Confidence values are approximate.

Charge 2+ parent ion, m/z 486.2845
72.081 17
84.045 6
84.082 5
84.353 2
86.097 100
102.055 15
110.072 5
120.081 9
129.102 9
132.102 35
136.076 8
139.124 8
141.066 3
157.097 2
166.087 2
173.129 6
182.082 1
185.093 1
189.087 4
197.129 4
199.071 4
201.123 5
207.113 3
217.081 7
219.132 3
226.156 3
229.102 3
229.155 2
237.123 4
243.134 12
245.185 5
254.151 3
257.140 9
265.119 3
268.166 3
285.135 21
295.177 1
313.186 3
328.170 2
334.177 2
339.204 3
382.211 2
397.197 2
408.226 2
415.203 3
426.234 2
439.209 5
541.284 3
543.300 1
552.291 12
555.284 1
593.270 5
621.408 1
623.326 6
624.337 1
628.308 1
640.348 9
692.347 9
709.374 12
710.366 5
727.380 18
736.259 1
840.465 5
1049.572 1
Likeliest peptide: SPKPMVSLL (prob. 99%)
PTMs: none; Precursor error: +2.4 ppm; Intensity explained: 54%; Bonds covered: 6 of 8; Protein: Tensin-3 (TNS3, Q68CZ2)
Marked peaks: 132.102 y1, 245.185 y2, 185.093 b2, 313.186 b3, 541.284 b5, 640.348 b6, 727.380 b7, 840.465 b8, 295.177 b3-H2O, 623.326 b6-NH3, 709.374 b7-H2O, 157.097 a2, 173.129 int. SL-CO, 201.123 int. SL, 226.156 int. PK, 229.102 int. PM, 328.170 int. PMV, 415.203 int. PMVS, 72.081 imm V, 84.082 imm K-NH3, 86.097 imm L/I

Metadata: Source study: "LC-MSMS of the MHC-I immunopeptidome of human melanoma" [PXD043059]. The sample originates from Homo sapiens. Recorded for this sample: extract: MHC class I immunoprecipitated peptides. The peptides were analyzed without enzymatic digestion. Spectra were acquired on orbitrap.